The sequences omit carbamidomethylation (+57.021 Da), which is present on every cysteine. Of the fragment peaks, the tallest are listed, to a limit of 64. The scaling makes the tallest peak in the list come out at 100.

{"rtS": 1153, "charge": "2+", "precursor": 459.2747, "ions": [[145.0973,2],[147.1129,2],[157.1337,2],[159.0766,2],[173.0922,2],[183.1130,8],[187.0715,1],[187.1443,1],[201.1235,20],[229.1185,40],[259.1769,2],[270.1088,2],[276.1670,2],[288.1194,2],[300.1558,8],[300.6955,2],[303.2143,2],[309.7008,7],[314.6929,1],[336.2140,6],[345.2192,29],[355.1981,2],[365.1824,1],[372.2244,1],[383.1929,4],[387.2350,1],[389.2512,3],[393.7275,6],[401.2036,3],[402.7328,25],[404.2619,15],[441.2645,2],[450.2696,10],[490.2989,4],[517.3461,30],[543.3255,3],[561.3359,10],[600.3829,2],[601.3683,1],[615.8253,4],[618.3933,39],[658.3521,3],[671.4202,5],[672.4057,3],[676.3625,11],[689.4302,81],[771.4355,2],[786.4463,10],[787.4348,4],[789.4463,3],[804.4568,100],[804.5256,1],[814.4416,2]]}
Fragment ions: int AT-CO = 145.0973, y1 = 147.1129, int DA-CO = 159.0766, int AT = 173.0922, int DA = 187.0715, a2 = 201.1235, b2 = 229.1185, y4^2 = 259.1769, int DAT-H2O = 270.1088, int DAT = 288.1194, b3 = 300.1558, y5-H2O^2 = 300.6955, y2 = 303.2143, y5^2 = 309.7008, y6-H2O^2 = 336.2140, y6^2 = 345.2192, b4-H2O = 383.1929, y3-NH3 = 387.2350, y7-H2O^2 = 393.7275, b4 = 401.2036, y7^2 = 402.7328, y3 = 404.2619, precursor-H2O^2 = 450.2696, y4 = 517.3461, y5-H2O = 600.3829, y5-NH3 = 601.3683, y5 = 618.3933, y6-H2O = 671.4202, y6-NH3 = 672.4057, y6 = 689.4302, b7 = 771.4355, y7-H2O = 786.4463, y7-NH3 = 787.4348, y7 = 804.4568
What it could be:
#1 IDATLTRK | 99%
Formula: C39H72N12O13 | Calculated monoisotopic mass: 916.5342 Da | Bond coverage: 7 of 7 | Organism: Homo sapiens | Neutral mass: 916.535 Da | Residues the ladder does not order: none

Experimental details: Species in the dataset: Homo sapiens and Mus musculus. The study asks how the dioxygenase JMJD5 acts on its targets and identifies arginine hydroxylation of ISY1, which then inhibits PRMT6. These runs analyse ISY1 in the presence of wild-type or catalytically dead JMJD5, in triplicate, presumably to detect the JMJD5-dependent hydroxylation. Sample details: genotype: JMJD5 wild type. The proteins underwent trypsin digestion. Data were collected with HCD fragmentation on Orbitrap Fusion Lumos.